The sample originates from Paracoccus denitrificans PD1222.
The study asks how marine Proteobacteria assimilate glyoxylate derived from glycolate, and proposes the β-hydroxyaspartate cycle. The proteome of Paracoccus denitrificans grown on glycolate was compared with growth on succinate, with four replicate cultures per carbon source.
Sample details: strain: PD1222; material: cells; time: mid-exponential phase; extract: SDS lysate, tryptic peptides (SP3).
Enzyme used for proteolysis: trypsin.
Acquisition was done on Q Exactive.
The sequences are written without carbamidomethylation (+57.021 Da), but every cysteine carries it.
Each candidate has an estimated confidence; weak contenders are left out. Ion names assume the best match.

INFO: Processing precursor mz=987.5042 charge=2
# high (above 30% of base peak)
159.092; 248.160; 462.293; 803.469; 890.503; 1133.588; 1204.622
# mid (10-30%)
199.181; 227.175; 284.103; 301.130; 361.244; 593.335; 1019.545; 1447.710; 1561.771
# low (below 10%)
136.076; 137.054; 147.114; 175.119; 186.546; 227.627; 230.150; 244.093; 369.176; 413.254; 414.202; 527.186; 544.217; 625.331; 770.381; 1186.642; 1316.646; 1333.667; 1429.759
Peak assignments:
| m/z | ion |
|---|---|
| 147.114 | y1 +K |
| 248.160 | y2 +T |
| 361.244 | y3 +I |
| 462.293 | y4 +T |
| 593.335 | y5 +M |
| 803.469 | y7 +PL |
| 890.503 | y8 +S |
| 1019.545 | y9 +E |
| 1133.588 | y10 +N |
| 1204.622 | y11 +A |
| 1333.667 | y12 +E |
| 1447.710 | y13 +N |
| 227.175 | b2 +LI |
| 413.254 | b3 +W |
| 770.381 | b6 +NNE |
| 230.150 | y2-H2O |
| 1316.646 | y12-NH3 |
| 199.181 | a2 |
| 244.093 | int(NE) |
| 301.130 | int(WN) |
| 544.217 | int(WNNE) |
| 159.092 | imm. W |
Putative peptide: LIWNNEANESPLMTITK
Reliability: very strong, 99%
Mods: none | Formula: C87H140N22O28S | Calculated mass: 1972.9928 Da | Bonds covered: 14 of 16 | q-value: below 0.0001 | Organism: Paracoccus denitrificans